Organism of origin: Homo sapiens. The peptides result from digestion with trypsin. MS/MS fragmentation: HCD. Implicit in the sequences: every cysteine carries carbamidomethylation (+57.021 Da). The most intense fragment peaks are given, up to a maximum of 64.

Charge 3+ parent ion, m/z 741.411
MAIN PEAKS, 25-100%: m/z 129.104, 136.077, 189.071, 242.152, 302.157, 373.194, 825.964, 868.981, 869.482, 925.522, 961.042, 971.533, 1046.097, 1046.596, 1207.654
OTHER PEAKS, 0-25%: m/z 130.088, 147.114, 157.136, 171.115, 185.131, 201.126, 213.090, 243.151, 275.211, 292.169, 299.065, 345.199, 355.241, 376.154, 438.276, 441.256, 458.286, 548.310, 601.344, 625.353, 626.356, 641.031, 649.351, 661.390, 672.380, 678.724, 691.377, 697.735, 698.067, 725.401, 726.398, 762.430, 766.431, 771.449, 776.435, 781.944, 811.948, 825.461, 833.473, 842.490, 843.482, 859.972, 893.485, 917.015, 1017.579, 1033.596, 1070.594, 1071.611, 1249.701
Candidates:
* MGLALSSLNKHVEAVAYYKK: 99%
PTMs: none | Intensity explained: 84% | Cleavages seen: 18 of 19 | Protein: Small glutamine-rich tetratricopeptide repeat-containing protein alpha (SGTA, O43765)
Identified fragments: 129.104 y(1)-H2O, 130.088 y(1)-NH3, 136.077 imm(Y), 147.114 y(1), 157.136 LA-CO internal, 171.115 GL internal, 185.131 LA internal, 189.071 b(2), 201.126 LS internal, 242.152 GLA internal, 275.211 y(2), 292.169 YK internal, 302.157 b(3), 345.199 a(4), 355.241 GLAL internal, 373.194 b(4), 438.276 y(3), 601.344 y(4), 626.356 b(12)++, 641.031 y(17)+++, 672.380 y(5), 678.724 y(18)+++, 697.735 y(19)+++, 698.067 y(19)+++ M+1, 725.401 y(12)++, 726.398 b(14)++, 771.449 y(6), 781.944 y(13)++, 825.461 y(14)++, 825.964 y(14)++ M+1, 842.490 y(7), 859.972 y(15)-H2O++, 868.981 y(15)++, 869.482 y(15)++ M+1, 917.015 y(16)-NH3++, 925.522 y(16)++, 961.042 y(17)++, 971.533 y(8), 1017.579 y(18)++, 1046.097 y(19)++, 1046.596 y(19)++ M+1, 1070.594 y(9), 1207.654 y(10)